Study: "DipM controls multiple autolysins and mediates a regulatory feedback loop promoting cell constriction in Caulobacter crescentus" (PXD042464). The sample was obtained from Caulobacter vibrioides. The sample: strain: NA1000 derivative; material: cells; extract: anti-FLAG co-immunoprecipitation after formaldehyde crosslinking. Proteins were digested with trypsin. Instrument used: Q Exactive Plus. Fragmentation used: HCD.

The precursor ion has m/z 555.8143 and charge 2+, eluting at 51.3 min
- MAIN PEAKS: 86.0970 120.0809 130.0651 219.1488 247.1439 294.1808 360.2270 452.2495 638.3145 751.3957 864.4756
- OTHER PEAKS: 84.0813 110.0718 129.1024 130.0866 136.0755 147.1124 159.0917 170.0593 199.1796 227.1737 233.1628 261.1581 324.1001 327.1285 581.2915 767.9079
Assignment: VFLIGESAFK
ID confidence: 99%
Mods: none
Monoisotopic mass: 1109.6121 Da
Mass error: +1.8 ppm
Share of listed intensity explained: 91%
Protein: Gluconate kinase (CCNA_00968, A0A0H3C6T3)
Location: 32-41
Organism: Caulobacter vibrioides
Order not shown by the fragments: V1-F2, S7-A8
Fragment annotation:
immonium K-NH3	84.0813
immonium L/I	86.0970
immonium F	120.0809
y1-H2O	129.1024
y1-NH3	130.0866
y1	147.1124
internal LI-CO	199.1796
a2	219.1488
internal LI	227.1737
internal FL-CO	233.1628
b2	247.1439
internal FL	261.1581
y2	294.1808
b3	360.2270
y4	452.2495
y5	581.2915
y6	638.3145
y7	751.3957
y8	864.4756